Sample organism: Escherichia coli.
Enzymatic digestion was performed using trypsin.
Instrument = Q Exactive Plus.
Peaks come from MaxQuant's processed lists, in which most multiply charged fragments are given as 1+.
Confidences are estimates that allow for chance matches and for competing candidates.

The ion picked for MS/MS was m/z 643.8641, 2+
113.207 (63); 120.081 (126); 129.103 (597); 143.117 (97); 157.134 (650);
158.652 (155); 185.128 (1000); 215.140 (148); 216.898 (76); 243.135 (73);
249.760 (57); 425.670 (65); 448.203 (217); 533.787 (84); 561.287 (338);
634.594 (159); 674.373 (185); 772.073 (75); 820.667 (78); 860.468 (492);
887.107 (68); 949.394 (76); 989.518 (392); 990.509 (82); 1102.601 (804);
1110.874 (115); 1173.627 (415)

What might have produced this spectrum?
#1 IALESVLLGDKE [0.99]

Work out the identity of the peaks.
b2 (185.128) | y10 (1102.601) | a2 (157.134) | y8 (860.468) | y11 (1173.627) | y9 (989.518) | y5 (561.287) | y4 (448.203) | y6 (674.373) | internal LE-CO (215.140) | internal LE (243.135)

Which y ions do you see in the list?
y4, y5, y6, y8, y9, y10 and y11.

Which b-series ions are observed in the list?
b2.

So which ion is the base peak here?
The peak at m/z 185.128 belongs to b2, i.e. the first 2 residues (IA), charge 1+.